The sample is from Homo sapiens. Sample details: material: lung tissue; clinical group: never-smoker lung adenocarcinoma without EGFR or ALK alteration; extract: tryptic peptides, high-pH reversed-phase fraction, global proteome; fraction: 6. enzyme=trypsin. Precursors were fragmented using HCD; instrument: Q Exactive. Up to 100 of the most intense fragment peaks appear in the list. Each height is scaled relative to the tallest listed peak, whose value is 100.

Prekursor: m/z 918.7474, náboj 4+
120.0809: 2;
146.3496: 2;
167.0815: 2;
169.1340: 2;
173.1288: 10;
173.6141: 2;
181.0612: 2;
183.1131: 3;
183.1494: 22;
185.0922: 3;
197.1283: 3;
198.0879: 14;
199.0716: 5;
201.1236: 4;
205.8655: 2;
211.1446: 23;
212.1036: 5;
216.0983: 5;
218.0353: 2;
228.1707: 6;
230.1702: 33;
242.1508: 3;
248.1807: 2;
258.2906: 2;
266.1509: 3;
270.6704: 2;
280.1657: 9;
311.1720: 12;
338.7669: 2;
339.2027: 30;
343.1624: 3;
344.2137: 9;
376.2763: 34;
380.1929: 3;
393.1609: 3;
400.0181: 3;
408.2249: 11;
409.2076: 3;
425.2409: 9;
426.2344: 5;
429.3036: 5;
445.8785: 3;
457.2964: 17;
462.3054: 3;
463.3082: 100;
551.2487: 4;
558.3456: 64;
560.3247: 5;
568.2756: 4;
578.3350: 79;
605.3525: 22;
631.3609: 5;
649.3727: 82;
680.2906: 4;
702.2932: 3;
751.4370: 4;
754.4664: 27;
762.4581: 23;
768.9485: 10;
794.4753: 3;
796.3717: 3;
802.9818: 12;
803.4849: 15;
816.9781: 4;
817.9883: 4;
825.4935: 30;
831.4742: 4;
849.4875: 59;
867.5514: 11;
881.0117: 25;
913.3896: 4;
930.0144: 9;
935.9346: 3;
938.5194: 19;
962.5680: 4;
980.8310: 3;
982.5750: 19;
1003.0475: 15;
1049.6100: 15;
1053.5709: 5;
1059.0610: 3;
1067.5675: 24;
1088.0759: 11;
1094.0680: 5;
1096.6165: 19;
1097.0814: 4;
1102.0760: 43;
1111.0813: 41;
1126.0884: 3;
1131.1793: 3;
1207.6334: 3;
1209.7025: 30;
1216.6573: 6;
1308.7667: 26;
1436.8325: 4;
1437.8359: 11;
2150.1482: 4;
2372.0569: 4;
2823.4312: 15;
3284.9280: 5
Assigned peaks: 376.2763 (y1 +K[TMT6plex]) | 463.3082 (y2 +S) | 578.3350 (y3 +D) | 649.3727 (y4 +A) | 762.4581 (y5 +L) | 849.4875 (y6 +S) | 962.5680 (y7 +L) | 1049.6100 (y8 +S) | 344.2137 (b1 +[TMT6plex]-N) | 457.2964 (b2 +L) | 558.3456 (b3 +T) | 754.4664 (b5 +PV) | 867.5514 (b6 +L) | 982.5750 (b7 +D) | 1096.6165 (b8 +N) | 1209.7025 (b9 +L) | 1308.7667 (b10 +V) | 1436.8325 (b11 +Q) | 560.3247 (y3-H2O) | 631.3609 (y4-H2O) | 831.4742 (y6-H2O) | 429.3036 (a2) | 167.0815 (internal SP-H2O) | 169.1340 (internal PV-CO) | 173.1288 (internal SL-CO) | 183.1131 (internal SL-H2O) | 183.1494 (internal PL-CO) | 185.0922 (internal SP) | 197.1283 (internal PV) | 198.0879 (internal QS-H2O) | 201.1236 (internal SL) | 211.1446 (internal PL) | 216.0983 (internal QS) | 242.1508 (internal IQ) | 339.2027 (internal PLQ) | 343.1624 (internal LDN) | 425.2409 (internal PVLD) | 426.2344 (internal SPLQ) | 230.1702 (tag ion)
Best match: [TMT6plex]-NLTPVLDNLVQM[Oxidation]IQDEESPLQSLSLADSK[TMT6plex]
ID confidence: 0.90
Monoisotopic mass: 3670.9381 Da
Precursor mass error: +6.1 ppm
Explained intensity: 63%
Backbone bonds with an ion: 18 of 28
Protein match: F-actin-uncapping protein LRRC16A (CARMIL1, Q5VZK9)
Organism: Homo sapiens
Neutral mass: 3670.960 Da
Order taken from the database: P4-V5, M12-Q21